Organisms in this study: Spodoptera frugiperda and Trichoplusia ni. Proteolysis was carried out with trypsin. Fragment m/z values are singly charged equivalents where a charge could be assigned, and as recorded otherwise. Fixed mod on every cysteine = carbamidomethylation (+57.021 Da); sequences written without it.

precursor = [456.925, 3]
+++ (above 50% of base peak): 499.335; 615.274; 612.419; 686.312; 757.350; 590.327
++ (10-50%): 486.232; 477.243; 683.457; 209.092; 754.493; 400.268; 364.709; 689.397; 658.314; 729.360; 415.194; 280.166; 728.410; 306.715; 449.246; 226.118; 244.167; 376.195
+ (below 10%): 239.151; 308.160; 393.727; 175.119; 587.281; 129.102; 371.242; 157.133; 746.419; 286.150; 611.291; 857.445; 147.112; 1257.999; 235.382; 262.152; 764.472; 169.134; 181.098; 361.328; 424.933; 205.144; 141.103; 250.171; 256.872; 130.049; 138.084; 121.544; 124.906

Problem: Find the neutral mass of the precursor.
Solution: The m/z less the proton mass (1.00728), all multiplied by 3, is 1367.753 Da.

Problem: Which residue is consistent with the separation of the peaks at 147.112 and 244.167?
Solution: The residue mass of proline (P) is 97.053, which matches the gap of 97.055.

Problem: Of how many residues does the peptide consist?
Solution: 12 residues long.

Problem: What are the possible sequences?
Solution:
1) REEAEAAIVRPK, near certain, 99%

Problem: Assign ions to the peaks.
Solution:
499.335 → y4
615.274 → b5
612.419 → y5
686.312 → b6
757.350 → b7
486.232 → b4
683.457 → y6
754.493 → y7
400.268 → y3
658.314 → a6
415.194 → b3
306.715 → y5^2
244.167 → y2
587.281 → a5
129.102 → y1-H2O
286.150 → b2
147.112 → y1
250.171 → y4^2

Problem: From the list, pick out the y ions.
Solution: y1, y2, y3, y4, y5, y6 and y7.

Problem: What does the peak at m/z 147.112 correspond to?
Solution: The ion y1 accounts for m/z 147.112: the last residue (K), charge 1+.

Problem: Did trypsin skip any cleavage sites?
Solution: Yes: after R1 (1 in all).

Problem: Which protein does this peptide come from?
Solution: Nipped-B protein (LOC118267316, A0A9R0E5C2, Spodoptera frugiperda), residues 406 to 417 (not unique: other genes encoding it, 2).